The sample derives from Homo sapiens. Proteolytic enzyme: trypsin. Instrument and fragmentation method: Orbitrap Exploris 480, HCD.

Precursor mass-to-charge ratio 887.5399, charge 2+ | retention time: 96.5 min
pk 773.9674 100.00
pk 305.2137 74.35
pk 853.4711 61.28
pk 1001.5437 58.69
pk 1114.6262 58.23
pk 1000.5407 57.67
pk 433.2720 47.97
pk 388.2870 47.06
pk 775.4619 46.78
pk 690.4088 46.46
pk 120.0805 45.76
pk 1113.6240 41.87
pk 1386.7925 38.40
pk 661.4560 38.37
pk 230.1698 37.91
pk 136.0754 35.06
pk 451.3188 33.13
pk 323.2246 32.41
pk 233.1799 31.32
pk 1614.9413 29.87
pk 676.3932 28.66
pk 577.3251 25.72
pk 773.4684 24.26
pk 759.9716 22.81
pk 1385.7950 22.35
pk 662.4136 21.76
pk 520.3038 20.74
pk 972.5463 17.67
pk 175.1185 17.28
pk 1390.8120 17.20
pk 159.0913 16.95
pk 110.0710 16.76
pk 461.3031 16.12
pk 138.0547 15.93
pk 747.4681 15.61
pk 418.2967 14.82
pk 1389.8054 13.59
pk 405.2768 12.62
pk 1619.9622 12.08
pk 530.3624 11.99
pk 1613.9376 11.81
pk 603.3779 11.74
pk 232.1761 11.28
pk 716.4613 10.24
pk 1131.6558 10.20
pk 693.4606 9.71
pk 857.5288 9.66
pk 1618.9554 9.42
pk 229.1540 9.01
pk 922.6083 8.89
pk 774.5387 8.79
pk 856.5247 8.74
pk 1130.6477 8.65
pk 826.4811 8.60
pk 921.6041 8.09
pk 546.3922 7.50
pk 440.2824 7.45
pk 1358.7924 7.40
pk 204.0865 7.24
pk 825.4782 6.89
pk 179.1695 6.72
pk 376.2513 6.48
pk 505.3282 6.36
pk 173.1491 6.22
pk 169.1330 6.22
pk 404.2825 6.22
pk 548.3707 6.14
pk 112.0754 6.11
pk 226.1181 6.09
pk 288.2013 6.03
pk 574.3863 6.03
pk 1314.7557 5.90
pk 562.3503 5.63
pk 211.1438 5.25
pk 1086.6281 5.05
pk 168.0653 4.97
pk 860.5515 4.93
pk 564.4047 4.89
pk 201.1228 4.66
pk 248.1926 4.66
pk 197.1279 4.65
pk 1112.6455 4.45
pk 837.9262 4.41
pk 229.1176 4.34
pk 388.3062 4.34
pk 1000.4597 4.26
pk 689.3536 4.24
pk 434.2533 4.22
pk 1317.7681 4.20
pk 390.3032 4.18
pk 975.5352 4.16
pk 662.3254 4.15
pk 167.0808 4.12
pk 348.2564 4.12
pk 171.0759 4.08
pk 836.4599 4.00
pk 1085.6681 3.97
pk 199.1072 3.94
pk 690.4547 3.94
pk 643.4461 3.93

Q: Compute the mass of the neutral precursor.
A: Take the m/z, subtract 1.00728, multiply what remains by 2, and you get 1773.065 Da.

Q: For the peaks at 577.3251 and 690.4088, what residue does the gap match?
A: Here the gap is 113.0837, a match for leucine or isoleucine (L/I) with its residue mass of 113.0841.

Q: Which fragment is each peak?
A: 120.0805 [immonium F], 136.0754 [immonium Y], 211.1438 [y2-H2O], 229.1540 [y2], 305.2137 [intact tag], 405.2768 [a1], 433.2720 [b1], 461.3031 [y5²⁺], 520.3038 [b2], 577.3251 [b3], 643.4461 [y3-H2O], 661.4560 [y3], 662.4136 [a4], 690.4088 [b4], 693.4606 [internal FIK[+304.2071]], 773.4684 [b8²⁺], 774.5387 [y4], 825.4782 [a5], 853.4711 [b5], 856.5247 [internal YFIK[+304.2071]], 921.6041 [y5], 922.6083 [y5 isotope], 972.5463 [a6], 1000.5407 [b6], 1001.5437 [b6 isotope], 1113.6240 [b7]

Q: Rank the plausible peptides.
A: {"[+304.2071]-QSGLYFIK[+304.2071]PL": 0.99}

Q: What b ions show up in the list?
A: b1, b2, b3, b4, b5, b6, b7 and b8.

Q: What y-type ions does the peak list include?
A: y2, y3, y4 and y5.

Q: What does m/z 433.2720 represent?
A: The peak at m/z 433.2720 is b1: the first residue (Q), charge 1+.